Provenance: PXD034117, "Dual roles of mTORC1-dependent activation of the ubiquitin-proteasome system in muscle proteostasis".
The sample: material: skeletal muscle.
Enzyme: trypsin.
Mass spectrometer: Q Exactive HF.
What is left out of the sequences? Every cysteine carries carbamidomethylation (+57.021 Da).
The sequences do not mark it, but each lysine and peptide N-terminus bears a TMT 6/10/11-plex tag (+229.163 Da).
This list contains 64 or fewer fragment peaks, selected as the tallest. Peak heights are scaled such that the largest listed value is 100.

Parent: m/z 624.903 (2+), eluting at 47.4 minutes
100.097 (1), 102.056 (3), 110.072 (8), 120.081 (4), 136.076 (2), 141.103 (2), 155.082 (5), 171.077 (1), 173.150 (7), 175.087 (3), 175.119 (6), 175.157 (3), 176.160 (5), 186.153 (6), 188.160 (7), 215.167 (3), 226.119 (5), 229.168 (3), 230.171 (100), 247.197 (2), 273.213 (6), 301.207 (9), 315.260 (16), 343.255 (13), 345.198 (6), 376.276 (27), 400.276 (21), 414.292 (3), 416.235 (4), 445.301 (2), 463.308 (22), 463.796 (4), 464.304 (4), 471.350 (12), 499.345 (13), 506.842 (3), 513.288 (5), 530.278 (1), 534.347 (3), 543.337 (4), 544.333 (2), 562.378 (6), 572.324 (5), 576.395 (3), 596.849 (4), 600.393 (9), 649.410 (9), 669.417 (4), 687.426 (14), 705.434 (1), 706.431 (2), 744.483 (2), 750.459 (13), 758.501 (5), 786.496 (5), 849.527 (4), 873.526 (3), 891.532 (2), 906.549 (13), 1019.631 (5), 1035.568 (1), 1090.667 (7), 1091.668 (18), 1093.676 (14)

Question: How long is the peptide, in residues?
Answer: Length: 8 residues.

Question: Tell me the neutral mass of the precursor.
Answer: A neutral mass of 1247.791 Da follows from (m/z − 1.00728) × 2.

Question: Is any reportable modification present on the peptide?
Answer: Nope.

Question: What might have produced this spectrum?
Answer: LGVTSVSK
Probability: 0.99

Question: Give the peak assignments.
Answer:
230.171	tag ion
376.276	y1+
463.308	y2+
400.276	b2+
315.260	a1+
687.426	b5+
343.255	b1+
750.459	y5+
499.345	b3+
906.549	y7+
471.350	a3+
649.410	y4+
600.393	b4+
562.378	y3+
786.496	b6+
758.501	a6+
669.417	b5-H2O+
849.527	y6+
873.526	b7+
445.301	y2-H2O+

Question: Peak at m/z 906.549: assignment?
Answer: m/z 906.549 is labelled y7+, which refers to the last 7 residues (GVTSVSK), charge 1+.